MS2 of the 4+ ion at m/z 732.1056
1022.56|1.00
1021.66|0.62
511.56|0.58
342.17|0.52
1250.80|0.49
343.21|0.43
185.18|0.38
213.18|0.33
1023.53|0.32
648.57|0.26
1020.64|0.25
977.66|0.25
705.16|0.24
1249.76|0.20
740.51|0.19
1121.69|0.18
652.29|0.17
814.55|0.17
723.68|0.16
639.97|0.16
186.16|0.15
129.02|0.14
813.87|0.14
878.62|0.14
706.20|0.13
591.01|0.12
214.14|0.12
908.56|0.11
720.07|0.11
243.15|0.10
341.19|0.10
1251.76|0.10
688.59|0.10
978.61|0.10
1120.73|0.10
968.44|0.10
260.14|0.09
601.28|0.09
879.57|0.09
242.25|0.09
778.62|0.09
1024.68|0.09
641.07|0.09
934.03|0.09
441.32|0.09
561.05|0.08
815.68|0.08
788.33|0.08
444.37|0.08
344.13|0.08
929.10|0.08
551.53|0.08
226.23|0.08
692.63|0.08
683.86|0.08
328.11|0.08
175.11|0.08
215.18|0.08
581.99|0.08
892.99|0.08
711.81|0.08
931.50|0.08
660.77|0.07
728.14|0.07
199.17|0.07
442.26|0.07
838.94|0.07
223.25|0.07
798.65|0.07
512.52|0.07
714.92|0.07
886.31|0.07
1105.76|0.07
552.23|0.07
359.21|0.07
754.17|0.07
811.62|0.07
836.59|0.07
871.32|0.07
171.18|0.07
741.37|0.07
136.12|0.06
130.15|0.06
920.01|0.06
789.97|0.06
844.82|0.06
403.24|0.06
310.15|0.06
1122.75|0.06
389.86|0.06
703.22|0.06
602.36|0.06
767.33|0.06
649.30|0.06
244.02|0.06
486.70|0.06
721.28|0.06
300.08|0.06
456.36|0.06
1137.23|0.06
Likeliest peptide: SATVNQGEGQPTEFAIDATDDGHKLAPR - almost certain
Formula: C123H193N37O46 | Monoisotopic mass: 2924.3900 Da | Error: +1.1 ppm | Cleavages seen: 14 of 27 | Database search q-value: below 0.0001 | Organism: Toxoplasma gondii | Observed mass: 2924.393 Da
Assigned peaks: 175.11 y1 | 456.36 y4 | 778.62 y7 | 389.86 y7++ | 591.01 y11++ | 648.57 y12++ | 705.16 y13++ | 740.51 y14++ | 813.87 y15++ | 878.62 y16++ | 929.10 y17++ | 977.66 y18++ | 652.29 y18+++ | 260.14 b3 | 359.21 b4 | 601.28 b6 | 723.68 b14++ | 341.19 b4-H2O

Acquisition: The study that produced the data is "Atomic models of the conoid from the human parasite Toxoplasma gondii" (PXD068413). Origin (species): Toxoplasma gondii. enzyme=trypsin. Tandem mass spectra were obtained on Orbitrap Eclipse. The fragment scans are low resolution (about ±0.5 m/z).